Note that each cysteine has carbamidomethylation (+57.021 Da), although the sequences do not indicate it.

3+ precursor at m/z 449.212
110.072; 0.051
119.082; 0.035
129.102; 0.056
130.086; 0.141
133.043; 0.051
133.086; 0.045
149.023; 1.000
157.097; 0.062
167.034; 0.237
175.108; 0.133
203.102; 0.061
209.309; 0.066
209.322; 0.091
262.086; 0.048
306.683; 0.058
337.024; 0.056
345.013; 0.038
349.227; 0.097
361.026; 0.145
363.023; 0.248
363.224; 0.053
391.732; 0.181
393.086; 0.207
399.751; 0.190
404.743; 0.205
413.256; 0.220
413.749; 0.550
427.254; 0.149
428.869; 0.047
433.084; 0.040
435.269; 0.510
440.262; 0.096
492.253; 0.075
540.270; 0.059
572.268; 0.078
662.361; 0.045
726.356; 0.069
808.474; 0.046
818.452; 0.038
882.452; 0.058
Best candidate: TTCTGVEM(ox)FRK, probability 0.90
PTMs: oxidation on M8
Molecular formula: C55H92N16O19S2
Share of listed intensity explained: 15%
Cleavages seen: 4 of 10
Protein match: Elongation factor Tu (tuf1, Q0K5Z9)
Protein positions: 256-266
Taxon: Cupriavidus necator
Precursor neutral mass: 1344.614 Da
Order not shown by the fragments: G5-V6, E7-K11
Labelled peaks:
y5+	726.36
y7+	882.45
y8++	492.25
y9++	572.27
b2+	203.10
y1-H2O+	129.10
y1-NH3+	130.09
y5-CH4SO+	662.36
y7-CH4SO+	818.45
y9-CH4SO++	540.27
a2+	175.11
immonium C(cam)	133.04

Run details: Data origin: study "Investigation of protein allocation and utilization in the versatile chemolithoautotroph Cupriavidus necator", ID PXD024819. The sample under study is from Cupriavidus necator H16. Experimental condition: strain: H16 (DSM 428); genome: GCA_000009285.2; material: whole cells; setting: chemostat steady state; medium: minimal medium, ammonium limitation (fructose carbon source); dilution rate: 0.20 per hour. For digestion, trypsin was used. Mass spectrometer: Q Exactive HF. Fragmentation method: HCD.